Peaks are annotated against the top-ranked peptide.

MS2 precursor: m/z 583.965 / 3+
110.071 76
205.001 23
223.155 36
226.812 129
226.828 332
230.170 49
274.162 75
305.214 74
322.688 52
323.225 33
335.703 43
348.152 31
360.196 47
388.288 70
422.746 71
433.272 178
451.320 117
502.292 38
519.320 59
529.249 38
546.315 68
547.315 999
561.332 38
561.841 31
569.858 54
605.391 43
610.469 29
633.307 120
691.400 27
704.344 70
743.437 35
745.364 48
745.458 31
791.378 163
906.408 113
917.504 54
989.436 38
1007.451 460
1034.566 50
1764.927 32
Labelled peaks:
360.196	y3 +GQR
633.307	y5 +SW
704.344	y6 +A
791.378	y7 +S
906.408	y8 +D
1007.451	y9 +T
433.272	b1 +[+304.2071]-Q
547.315	b2 +N
743.437	b4 +PV
529.249	y4-NH3
989.436	y9-H2O
519.320	a2
305.214	cleaved tag
Putative peptide: [+304.2071]-QNPVTDSASWGQR, 99%
Modifications: a TMTpro tag on the N-terminus
Elemental formula: C68[13C]7H117N21[15N]2O25
From protein: TsaA-like domain-containing protein (Bd2256, Q6MKX1)
Position in protein: 208-220
Taxon: Bdellovibrio bacteriovorus
Residues the ladder does not order: P3-V4, S9-W10, G11-R13

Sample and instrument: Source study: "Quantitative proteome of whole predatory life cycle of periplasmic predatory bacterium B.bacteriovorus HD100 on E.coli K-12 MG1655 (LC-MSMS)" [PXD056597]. Sample: Bdellovibrio bacteriovorus HD100. Recorded for this sample: strain: HD100 and K-12 MG1655; material: cell pellet; genotype: wild type; medium: Ca/HEPES buffer. enzyme=trypsin. The experiment used Orbitrap Fusion Lumos as its mass spectrometer.